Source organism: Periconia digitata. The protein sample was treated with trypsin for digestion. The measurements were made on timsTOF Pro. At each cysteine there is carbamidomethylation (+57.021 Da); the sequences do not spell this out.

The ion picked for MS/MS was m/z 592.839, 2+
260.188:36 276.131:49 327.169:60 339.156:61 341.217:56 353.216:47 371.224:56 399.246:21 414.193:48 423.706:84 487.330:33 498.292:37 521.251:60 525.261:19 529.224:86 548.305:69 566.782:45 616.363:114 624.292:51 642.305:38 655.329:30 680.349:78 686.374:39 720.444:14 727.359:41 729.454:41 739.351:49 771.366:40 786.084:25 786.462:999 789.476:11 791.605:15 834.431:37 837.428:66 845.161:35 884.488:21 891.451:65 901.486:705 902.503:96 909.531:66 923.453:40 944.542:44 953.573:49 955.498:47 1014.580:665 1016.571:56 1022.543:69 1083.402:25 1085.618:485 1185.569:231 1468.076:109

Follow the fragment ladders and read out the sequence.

The 2+ precursor at m/z 592.839 corresponds to a neutral mass of 1183.663 Da.

y ladder (C-terminus first), start = water + proton (19.018):
y? 487.330: +468.312 = unidentified residues
y? 616.363: +129.033 = E
y? 729.454: +113.091 = L/I
y? 786.462: +57.008 = G
y? 901.486: +115.024 = D
y? 1014.580: +113.094 = L/I
y? 1085.618: +71.038 = A
Taking the last y ion from MH+ leaves 99.05 = V

Together the steps give VALDGLE[468.312 Da], with each open stretch written as its mass. L = Leu or Ile.

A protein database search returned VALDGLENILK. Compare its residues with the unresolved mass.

Gap 468.312 -> NILK (468.306)
The peptide's calculated mass is 1183.681 Da.

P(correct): 0.99
Ion assignments: 487.330 (y4+); 616.363 (y5+); 729.454 (y6+); 786.462 (y7+); 901.486 (y8+); 1014.580 (y9+); 1085.618 (y10+); 884.488 (y8-NH3+); 680.349 (b7-H2O+); 341.217 (int(NIL))